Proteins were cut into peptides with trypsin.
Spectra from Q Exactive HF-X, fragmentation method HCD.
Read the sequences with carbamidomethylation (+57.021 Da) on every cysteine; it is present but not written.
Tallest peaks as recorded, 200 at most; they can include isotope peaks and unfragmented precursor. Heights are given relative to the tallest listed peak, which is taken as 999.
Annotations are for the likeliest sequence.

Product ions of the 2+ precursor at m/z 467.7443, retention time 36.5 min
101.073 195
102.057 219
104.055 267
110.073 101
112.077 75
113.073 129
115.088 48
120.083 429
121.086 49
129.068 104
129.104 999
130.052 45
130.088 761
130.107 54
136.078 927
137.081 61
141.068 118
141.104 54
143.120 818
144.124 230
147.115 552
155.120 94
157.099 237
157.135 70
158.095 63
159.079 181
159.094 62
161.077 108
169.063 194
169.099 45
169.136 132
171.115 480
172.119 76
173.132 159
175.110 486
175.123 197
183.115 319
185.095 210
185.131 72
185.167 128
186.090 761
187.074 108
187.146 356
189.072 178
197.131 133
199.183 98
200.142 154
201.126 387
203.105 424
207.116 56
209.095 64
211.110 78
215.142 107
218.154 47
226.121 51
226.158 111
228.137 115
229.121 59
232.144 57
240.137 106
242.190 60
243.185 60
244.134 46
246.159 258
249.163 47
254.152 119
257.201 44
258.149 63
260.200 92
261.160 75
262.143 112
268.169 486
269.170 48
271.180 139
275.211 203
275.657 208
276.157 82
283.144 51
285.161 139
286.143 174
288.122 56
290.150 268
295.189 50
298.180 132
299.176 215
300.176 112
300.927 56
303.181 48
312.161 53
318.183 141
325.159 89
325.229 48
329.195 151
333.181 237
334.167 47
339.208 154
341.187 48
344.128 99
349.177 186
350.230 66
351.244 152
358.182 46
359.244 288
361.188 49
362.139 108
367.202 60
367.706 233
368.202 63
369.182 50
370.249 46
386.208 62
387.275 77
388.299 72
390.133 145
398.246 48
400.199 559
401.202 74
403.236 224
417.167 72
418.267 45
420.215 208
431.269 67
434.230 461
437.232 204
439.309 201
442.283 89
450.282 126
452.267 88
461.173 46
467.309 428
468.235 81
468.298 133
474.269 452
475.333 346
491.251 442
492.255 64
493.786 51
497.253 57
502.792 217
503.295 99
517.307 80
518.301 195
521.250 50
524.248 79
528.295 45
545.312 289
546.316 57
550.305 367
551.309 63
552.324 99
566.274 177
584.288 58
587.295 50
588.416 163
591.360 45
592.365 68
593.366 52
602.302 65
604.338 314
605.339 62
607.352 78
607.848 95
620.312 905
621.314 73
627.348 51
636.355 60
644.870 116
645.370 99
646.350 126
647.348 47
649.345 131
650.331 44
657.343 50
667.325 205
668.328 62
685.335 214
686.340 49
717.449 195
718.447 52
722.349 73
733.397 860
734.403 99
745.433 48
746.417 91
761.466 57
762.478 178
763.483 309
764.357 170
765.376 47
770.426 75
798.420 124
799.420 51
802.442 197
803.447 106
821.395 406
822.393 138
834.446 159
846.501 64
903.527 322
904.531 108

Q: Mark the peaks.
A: 147.115: y1+, 261.160: y2+, 318.183: y3+, 431.269: y4+, 518.301: y5+, 649.345: y6+, 821.395: y8+, 171.115: b2+, 286.143: b3+, 129.104: y1-H2O+, 130.088: y1-NH3+, 244.134: y2-NH3+, 143.120: a2+, 258.149: a3+, 104.055: imm M, 130.107: y1-H2O+ isotope, 144.124: a2+ isotope, 172.119: b2+ isotope, 822.393: y8+ isotope

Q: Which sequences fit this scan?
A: LGDMSLGNK - near certain
Likely also present: RAGDPSTLIAASDK/3 at m/z 467.92, with 262.143: y2+, 349.177: y3+, 400.199: b4+, 420.215: y4+, 491.251: y5+, 497.253: b5+, 584.288: b6+, 604.338: y6+, 685.335: b7+, 798.420: b8+